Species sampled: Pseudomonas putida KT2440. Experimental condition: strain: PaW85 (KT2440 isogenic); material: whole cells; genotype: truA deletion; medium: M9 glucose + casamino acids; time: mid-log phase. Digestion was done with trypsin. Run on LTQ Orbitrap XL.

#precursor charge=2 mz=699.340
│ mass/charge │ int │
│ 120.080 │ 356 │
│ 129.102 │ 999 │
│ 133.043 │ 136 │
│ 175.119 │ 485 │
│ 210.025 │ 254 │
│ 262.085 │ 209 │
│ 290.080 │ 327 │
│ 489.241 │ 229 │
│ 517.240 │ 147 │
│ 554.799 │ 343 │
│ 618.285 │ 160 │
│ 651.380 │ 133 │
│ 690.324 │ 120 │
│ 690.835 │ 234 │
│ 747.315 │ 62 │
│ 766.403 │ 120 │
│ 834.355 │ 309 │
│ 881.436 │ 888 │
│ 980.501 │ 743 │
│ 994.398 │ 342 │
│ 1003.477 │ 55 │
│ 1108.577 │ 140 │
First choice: C(cam)EKVDDTYVLR
Probability correct: 0.99
Lower-ranked matches: none found
Modifications: carbamidomethylation on C1
Monoisotopic mass: 1396.6657 Da
Explained intensity: 62%
Bonds covered: 6 of 10
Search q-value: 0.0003
Protein's organism: Pseudomonas putida
Precursor neutral mass: 1396.665 Da
Marked peaks: y7 at 881.436, y8 at 980.501, y1 at 175.119, y9^2 at 554.799, b8-17 at 994.398, b2 at 290.080, precursor-17^2 at 690.835, a2 at 262.085, b4 at 517.240, a1 at 133.043, y5 at 651.380, precursor-18^2 at 690.324, y6 at 766.403